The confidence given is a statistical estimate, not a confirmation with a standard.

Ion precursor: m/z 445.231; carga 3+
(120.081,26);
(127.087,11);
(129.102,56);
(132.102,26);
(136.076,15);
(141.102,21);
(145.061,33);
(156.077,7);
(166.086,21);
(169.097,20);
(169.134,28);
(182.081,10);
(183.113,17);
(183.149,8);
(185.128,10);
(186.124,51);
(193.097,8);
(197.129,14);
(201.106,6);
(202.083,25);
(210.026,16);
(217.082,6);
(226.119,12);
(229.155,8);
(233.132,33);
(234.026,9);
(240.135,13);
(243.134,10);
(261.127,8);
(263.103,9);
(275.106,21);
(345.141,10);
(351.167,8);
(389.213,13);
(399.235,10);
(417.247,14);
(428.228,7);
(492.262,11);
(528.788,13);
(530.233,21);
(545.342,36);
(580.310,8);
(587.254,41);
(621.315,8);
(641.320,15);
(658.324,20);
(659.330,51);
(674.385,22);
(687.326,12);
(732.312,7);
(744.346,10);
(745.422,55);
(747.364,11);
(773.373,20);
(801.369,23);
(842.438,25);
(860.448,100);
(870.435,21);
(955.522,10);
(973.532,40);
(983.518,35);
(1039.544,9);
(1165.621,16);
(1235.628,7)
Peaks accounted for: 132.10: y1 +L, 417.25: y3 +RE, 545.34: y4 +K, 674.39: y5 +E, 745.42: y6 +A, 860.45: y7 +D, 973.53: y8 +I, 243.13: y2-H2O, 399.24: y3-H2O, 842.44: y7-H2O, 955.52: y8-H2O, 186.12: a2
Putative peptide: NVM[+15.9949]IDAEKREL (99%)
Modified residues: oxidation on M3; Matched intensity: 31%; Cleavages seen: 7 of 10; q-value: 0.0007; Source protein: Casein kinase II subunit alpha (kin-3, P18334); Protein positions: 160-170; Species: Caenorhabditis elegans

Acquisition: The sample was prepared from Caenorhabditis elegans. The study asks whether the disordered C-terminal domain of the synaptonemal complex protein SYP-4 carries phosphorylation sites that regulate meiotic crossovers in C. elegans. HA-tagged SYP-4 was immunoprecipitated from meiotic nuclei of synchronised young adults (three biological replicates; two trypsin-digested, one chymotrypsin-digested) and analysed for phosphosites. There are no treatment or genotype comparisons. Sample conditions: strain: syp-4::ha(ie29); gfp::cosa-1(meIs8); genotype: HA-tagged SYP-4, GFP-tagged COSA-1; material: meiotic nuclei from germline; time: young adult (48 hours after L1); medium: peptone-enriched nematode growth medium with E. coli OP50; treatment: bait: anti-HA antibody (SYP-4::HA); extract: anti-HA immunoprecipitation, in-gel digestion. Digestion enzyme: chymotrypsin.